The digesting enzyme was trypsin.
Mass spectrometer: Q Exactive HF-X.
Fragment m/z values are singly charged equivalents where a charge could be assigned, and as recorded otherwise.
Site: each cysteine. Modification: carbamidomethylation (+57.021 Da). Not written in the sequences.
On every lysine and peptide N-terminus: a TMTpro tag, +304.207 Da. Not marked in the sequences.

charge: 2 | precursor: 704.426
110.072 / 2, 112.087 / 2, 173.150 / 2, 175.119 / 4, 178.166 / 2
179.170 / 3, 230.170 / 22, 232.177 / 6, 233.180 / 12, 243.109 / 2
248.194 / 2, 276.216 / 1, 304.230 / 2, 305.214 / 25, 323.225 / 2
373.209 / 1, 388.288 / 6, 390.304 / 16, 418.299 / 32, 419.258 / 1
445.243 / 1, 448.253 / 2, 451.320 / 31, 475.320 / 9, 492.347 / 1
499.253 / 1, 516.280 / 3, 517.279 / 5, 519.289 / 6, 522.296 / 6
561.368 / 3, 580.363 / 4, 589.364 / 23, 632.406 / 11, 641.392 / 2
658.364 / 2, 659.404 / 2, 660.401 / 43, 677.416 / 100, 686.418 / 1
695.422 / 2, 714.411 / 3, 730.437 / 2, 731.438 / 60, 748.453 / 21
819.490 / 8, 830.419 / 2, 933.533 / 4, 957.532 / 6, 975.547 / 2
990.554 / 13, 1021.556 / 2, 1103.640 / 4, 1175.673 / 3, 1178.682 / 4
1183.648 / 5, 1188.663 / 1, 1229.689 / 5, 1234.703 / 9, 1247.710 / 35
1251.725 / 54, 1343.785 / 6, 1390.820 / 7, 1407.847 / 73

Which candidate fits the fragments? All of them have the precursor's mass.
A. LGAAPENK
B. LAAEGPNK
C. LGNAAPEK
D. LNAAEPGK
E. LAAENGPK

Candidate C.

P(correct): 0.99
What each peak is:
243.109 int GNA
305.214 tag ion
390.304 a1
418.299 b1
451.320 y1
475.320 b2
561.368 a3
580.363 y2
589.364 b3
632.406 a4
659.404 y3-H2O
660.401 b4
677.416 y3
695.422 precursor-H2O++
714.411 b5-NH3
730.437 y4-H2O
731.438 b5
748.453 y4
819.490 y5
933.533 y6
957.532 b7
990.554 y7
1407.847 precursor